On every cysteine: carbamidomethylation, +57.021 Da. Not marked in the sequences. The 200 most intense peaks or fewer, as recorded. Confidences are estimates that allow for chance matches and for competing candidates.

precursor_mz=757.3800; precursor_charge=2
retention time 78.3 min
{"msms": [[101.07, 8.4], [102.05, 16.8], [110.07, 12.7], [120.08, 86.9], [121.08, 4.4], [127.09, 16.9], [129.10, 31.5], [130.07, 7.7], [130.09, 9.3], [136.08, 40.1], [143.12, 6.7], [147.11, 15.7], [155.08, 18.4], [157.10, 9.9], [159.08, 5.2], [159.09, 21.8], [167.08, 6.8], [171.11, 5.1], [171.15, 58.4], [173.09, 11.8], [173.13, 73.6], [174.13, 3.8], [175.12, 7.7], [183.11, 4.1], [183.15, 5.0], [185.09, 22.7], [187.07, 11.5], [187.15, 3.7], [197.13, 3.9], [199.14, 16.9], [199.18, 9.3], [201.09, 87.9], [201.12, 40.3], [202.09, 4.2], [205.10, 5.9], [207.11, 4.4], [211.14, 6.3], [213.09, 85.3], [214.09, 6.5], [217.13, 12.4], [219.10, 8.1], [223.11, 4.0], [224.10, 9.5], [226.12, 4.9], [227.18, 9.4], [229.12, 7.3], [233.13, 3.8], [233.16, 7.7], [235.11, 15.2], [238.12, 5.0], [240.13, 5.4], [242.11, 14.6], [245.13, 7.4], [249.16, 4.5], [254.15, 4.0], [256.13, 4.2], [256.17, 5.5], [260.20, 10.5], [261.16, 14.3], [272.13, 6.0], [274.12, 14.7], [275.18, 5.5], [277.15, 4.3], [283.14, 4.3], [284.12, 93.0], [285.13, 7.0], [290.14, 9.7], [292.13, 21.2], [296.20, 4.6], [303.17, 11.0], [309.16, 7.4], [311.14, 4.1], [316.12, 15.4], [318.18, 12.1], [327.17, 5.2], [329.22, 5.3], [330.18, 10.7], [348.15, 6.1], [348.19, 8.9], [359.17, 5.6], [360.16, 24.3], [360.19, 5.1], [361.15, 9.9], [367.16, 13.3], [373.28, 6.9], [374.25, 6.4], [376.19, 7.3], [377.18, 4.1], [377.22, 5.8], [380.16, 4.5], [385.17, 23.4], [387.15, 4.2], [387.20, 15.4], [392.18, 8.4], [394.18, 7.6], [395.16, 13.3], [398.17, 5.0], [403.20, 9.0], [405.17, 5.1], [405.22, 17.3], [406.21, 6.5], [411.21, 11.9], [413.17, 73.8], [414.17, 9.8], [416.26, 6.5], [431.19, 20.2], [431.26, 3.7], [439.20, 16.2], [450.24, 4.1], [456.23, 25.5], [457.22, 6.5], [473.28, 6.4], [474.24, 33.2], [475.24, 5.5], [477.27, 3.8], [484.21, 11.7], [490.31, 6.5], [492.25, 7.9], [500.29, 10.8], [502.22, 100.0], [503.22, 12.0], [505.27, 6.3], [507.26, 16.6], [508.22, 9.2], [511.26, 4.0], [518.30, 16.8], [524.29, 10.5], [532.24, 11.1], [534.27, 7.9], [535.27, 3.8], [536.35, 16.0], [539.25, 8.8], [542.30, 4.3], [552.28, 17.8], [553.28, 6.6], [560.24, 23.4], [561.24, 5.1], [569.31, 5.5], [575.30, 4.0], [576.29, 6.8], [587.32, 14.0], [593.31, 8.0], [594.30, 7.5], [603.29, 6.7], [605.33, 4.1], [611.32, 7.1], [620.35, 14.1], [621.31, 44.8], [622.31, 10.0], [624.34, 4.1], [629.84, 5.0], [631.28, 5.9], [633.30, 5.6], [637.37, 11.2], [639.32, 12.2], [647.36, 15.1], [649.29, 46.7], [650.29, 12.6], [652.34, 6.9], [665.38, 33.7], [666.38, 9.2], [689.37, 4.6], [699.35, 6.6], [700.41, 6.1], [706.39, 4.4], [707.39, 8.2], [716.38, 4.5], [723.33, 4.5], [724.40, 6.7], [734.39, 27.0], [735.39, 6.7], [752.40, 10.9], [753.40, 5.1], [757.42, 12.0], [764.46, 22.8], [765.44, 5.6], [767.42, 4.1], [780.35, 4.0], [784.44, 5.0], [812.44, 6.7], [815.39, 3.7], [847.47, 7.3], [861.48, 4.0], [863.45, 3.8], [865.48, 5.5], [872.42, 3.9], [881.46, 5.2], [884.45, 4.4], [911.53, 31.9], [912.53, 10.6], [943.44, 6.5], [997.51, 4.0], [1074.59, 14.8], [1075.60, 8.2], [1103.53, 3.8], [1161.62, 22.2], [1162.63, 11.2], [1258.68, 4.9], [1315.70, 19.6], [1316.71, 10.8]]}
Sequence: SIFSGFLLFPDAEA
Certainty: 95%
Next best: -
Modified residues: none
Molecular formula: C73H104N14O21
Calculated mass: 1512.7500 Da
Mass error: -3.0 ppm
Cleavages seen: 10 of 13
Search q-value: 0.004
Source protein: Complement C1q subcomponent subunit B (C1QB, A0A6J2C1N2)
Protein positions: 236-249
Species: Zalophus californianus
Cleavage: one end was not made by the enzyme
Peak identities:
| m/z | ion |
|---|---|
| 219.10 | y2 |
| 290.14 | y3 |
| 405.17 | y4 |
| 502.22 | y5 |
| 649.29 | y6 |
| 201.12 | b2 |
| 348.19 | b3 |
| 492.25 | b5 |
| 639.32 | b6 |
| 752.40 | b7 |
| 865.48 | b8 |
| 201.09 | y2-H2O |
| 272.13 | y3-H2O |
| 387.15 | y4-H2O |
| 484.21 | y5-H2O |
| 631.28 | y6-H2O |
| 183.11 | b2-H2O |
| 330.18 | b3-H2O |
| 474.24 | b5-H2O |
| 621.31 | b6-H2O |
| 734.39 | b7-H2O |
| 847.47 | b8-H2O |
| 173.13 | a2 |
| 274.12 | FSG-H2O internal |
| 284.12 | PDA internal |
| 292.13 | FSG internal |
| 316.12 | DAE internal |
| 318.18 | GFL internal |
| 360.16 | FPD internal |
| 374.25 | FLL internal |
| 405.22 | IFSG internal |
| 413.17 | PDAE internal |
| 431.19 | FPDA internal |
| 439.20 | FSGF internal |
| 102.05 | imm E |
| 120.08 | imm F |
| 121.08 | imm F 13C |
| 174.13 | a2 13C |
| 202.09 | y2-H2O 13C |
| 285.13 | PDA internal 13C |
| 414.17 | PDAE internal 13C |
| 475.24 | b5-H2O 13C |
| 503.22 | y5 13C |
| 622.31 | b6-H2O 13C |
| 650.29 | y6 13C |
| 735.39 | b7-H2O 13C |
| 753.40 | b7 13C |

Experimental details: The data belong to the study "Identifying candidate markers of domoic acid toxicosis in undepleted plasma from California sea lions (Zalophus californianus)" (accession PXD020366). The sample was prepared from Zalophus californianus. Digestion: trypsin. The instrument used was Orbitrap Fusion Lumos.